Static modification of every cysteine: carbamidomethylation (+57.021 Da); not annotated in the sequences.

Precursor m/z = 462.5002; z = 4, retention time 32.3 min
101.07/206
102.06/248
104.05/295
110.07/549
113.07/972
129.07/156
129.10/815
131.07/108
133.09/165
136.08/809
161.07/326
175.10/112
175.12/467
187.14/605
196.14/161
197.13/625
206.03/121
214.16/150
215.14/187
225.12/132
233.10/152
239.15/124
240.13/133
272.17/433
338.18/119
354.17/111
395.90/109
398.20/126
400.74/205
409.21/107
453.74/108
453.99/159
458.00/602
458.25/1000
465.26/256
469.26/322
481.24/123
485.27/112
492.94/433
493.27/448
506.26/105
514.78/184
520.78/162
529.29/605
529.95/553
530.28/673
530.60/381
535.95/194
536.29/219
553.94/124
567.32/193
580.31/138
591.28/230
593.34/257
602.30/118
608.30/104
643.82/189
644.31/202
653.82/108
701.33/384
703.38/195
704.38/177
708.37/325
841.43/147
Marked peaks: y1 +R 175.12; y6^2 400.74; y7^2 +E 465.26; y8^2 +Q 529.29; y9^2 +K 593.34; y9^3 395.90; y11^2 +GY 703.38; y11^3 469.26; y12^3 +A 492.94; y13^3 +E 535.95; y8-17^2 520.78; b2-17 225.12; b3-17 354.17; b5-18 481.24; a1 101.07; a2 214.16; precursor-18^4 458.00; precursor-17^4 458.25; imm(E) 102.06; imm(Y) 136.08; y12^3+i 493.27; y13^3+i 536.29
ID: QIEAGYKQEVEQLRR
Estimated probability: 99%
PTMs: none
Precursor error: +1.1 ppm
Bond coverage: 8 of 14
Source protein: Phosphatidylinositol-3,5-bisphosphate 3-phosphatase MTMR4 (MTMR4, Q9NYA4)
Residues: 1027-1041
Protein's organism: Homo sapiens
Precursor neutral mass: 1845.972 Da

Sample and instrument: Taxon: Homo sapiens. The sample: strain: HEK293T; medium: DMEM with 10% fetal calf serum and 2 mM glutamine; method: Q Exactive, HCD, label-free. Protease used: trypsin. Fragmentation was carried out by HCD.